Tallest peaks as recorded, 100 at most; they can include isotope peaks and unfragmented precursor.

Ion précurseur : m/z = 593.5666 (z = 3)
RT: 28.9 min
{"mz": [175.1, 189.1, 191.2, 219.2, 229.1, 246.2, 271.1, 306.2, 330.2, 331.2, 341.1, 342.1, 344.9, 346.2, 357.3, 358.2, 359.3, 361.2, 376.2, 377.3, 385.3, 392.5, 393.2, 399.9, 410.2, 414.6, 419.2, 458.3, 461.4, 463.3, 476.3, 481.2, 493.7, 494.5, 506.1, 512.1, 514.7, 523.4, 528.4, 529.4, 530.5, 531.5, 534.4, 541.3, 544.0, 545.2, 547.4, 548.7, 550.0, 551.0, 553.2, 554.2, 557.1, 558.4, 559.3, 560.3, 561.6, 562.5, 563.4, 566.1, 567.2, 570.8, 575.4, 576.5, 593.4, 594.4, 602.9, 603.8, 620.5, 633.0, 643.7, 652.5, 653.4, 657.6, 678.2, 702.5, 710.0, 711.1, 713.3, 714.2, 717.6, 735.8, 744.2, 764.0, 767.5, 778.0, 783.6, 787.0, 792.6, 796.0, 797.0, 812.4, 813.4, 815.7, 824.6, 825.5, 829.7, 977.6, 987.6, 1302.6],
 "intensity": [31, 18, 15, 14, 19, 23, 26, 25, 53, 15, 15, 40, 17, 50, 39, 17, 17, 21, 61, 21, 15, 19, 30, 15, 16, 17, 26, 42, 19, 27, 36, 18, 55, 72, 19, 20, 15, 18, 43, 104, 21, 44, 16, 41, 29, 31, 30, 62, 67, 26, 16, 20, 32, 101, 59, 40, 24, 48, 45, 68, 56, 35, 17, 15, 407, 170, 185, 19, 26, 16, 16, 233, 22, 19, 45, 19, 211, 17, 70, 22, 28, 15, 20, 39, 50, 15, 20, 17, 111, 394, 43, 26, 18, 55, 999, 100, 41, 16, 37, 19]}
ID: MGGDDVM[Oxidation]AC[Propionamide]VHDDNGR - good, 90%
Modifications: oxidation on M7 and propionamide on C9
Molecular formula: C67H107N23O28S3
Calculated mass: 1777.6818 Da
Share of listed intensity explained: 44%
Cleavages seen: 12 of 15
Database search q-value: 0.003
Precursor neutral mass: 1777.678 Da
Residues whose order the peaks leave open: H11-D13, N14-G15
Ions assigned: 175.1 y1, 246.2 b3, 346.2 y3, 361.2 b4, 493.7 y8++, 529.4 y9++, 602.9 y10++, 652.5 y11++, 710.0 y12++, 713.3 y6, 714.2 y6 iso1, 767.5 y13++, 796.0 y14++, 812.4 y7, 813.4 y7 iso1, 824.6 y15++

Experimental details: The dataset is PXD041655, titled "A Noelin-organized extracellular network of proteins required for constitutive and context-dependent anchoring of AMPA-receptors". The study covers Mus musculus and Rattus norvegicus. Brain membranes solubilized in ComplexioLyte buffers, immunoprecipitated, run briefly on SDS-PAGE, silver-stained lanes cut into 2-3 sections, in-gel trypsin digestion; nanoLC C18 acetic acid/acetonitrile gradient, Orbitrap Elite positive mode, top-10 CID. Conditions of this sample: method: Orbitrap Elite, nanoLC-MS/MS, CID top-10, positive; genotype: wild type; treatment: affinity purification with anti-GluA1-4 antibody mix. The proteins underwent trypsin digestion. These are CID spectra. Fragment tolerance: 0.5 m/z.